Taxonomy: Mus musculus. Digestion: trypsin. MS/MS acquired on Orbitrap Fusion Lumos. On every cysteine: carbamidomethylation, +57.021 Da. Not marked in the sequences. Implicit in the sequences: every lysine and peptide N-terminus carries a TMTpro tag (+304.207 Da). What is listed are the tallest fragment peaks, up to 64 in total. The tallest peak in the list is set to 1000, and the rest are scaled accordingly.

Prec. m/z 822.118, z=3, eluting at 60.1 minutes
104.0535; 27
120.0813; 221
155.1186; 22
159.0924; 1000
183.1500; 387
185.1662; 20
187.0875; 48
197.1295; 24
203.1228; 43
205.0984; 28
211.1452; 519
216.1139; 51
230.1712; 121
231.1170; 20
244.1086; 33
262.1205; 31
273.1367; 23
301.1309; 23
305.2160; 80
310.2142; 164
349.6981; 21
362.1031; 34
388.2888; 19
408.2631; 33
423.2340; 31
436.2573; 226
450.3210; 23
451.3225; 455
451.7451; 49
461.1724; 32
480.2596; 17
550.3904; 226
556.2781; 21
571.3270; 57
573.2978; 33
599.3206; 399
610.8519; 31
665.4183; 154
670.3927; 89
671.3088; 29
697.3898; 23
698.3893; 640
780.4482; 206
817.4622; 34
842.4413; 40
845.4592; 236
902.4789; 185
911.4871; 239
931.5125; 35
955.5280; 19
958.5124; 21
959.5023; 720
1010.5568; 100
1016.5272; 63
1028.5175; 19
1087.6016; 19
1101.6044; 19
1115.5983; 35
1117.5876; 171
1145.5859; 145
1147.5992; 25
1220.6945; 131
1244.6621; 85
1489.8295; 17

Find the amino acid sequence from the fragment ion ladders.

At charge 3+, a precursor m/z of 822.118 gives a neutral mass of 2463.332 Da.

y ladder, starting at 19.018 for water plus a proton, read from the C-terminus:
y1 451.3225: +432.3047 = K(+304.21)
y2 550.3904: +99.0679 = V
y3 665.4183: +115.0279 = D
y4 780.4482: +115.0299 = D
y5 911.4871: +131.0389 = M
y6 1010.5568: +99.0697 = V
y8 1220.6945: +210.1377 = a gap that fits L/I + P (order open)
How far from the last y ion to MH+? 1243.64 = a gap (residues unknown)

b fragments, read from the N-terminus, starting with one proton (1.007):
b1 436.2573: +435.2500 = M with the terminal +304.21
b2 599.3206: +163.0633 = Y
b3 698.3893: +99.0687 = V
b4 845.4592: +147.0699 = F
b5 902.4789: +57.0197 = G
b6 959.5023: +57.0234 = G
b7 1145.5859: +186.0836 = W
b8 1244.6621: +99.0762 = V

Putting the steps together: MYVFGGWV[gap 210.1377]VMDDVK. This is not a full sequence.

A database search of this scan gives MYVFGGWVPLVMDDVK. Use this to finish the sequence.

- PL: calculated 210.137, observed 210.1377
Total: 2463.319 Da calculated, 2463.332 Da from the precursor.

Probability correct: 0.99
What each peak is: 451.3225 [y1], 550.3904 [y2], 665.4183 [y3], 780.4482 [y4], 911.4871 [y5], 1010.5568 [y6], 1220.6945 [y8], 610.8519 [y8(2+)], 436.2573 [b1], 599.3206 [b2], 698.3893 [b3], 845.4592 [b4], 902.4789 [b5], 959.5023 [b6], 1145.5859 [b7], 1244.6621 [b8], 408.2631 [a1], 571.3270 [a2], 670.3927 [a3], 817.4622 [a4], 931.5125 [a6], 1117.5876 [a7], 183.1500 [int PL-CO], 197.1295 [int VP], 203.1228 [int VM-CO], 205.0984 [int FG], 211.1452 [int PL], 216.1139 [int GW-CO], 231.1170 [int VM], 244.1086 [int GW], 262.1205 [int FGG], 301.1309 [int GGW], 310.2142 [int VPL], 362.1031 [int MDD], 461.1724 [int VMDD], 671.3088 [int PLVMDD], 104.0535 [M immonium], 120.0813 [F immonium], 159.0924 [W immonium], 305.2160 [intact tag]